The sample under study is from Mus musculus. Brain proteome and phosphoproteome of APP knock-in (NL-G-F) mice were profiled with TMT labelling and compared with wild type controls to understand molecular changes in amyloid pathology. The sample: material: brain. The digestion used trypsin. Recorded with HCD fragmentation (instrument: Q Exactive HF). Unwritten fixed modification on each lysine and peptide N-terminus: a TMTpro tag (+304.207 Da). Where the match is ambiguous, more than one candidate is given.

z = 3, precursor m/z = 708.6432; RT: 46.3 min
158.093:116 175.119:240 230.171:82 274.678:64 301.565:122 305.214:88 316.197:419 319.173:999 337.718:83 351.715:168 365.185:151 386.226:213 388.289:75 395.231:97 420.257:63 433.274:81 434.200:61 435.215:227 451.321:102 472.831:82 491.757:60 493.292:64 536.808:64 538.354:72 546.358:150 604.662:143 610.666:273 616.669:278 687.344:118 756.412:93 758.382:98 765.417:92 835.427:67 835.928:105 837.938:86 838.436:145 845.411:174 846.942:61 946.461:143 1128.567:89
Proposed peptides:
#1 SRT(+79.97)AS(+79.97)LTSAAS(+79.97)IDGSR: fairly high
Mods: phosphorylation on T3, phosphorylation on S5 and phosphorylation on S11; Bonds covered: 5 of 15; Protein: Protein NDRG2 (Ndrg2, Q9QYG0); Location: 328-343; Species: Mus musculus; Precursor neutral mass: 2122.908 Da; Stretches of unproven order: S1-R2, A4-I12, G14-S15
Labelled peaks: y1+ +R = 175.119 | y3+ +GS = 319.173 | y4+ +D = 434.200 | b2++ +SR = 274.678 | b3++ +T(+79.97) = 365.185 | y1-NH3+ = 158.093 | y7-H3PO4+ = 687.344 | y8-H3PO4+ = 758.382 | y9-H3PO4+ = 845.411 | y10-H3PO4+ = 946.461 | b3-H3PO4++ = 316.197 | b4-H3PO4++ = 351.715 | b5-H3PO4++ = 435.215 | b6-H3PO4++ = 491.757 | cleaved tag = 305.214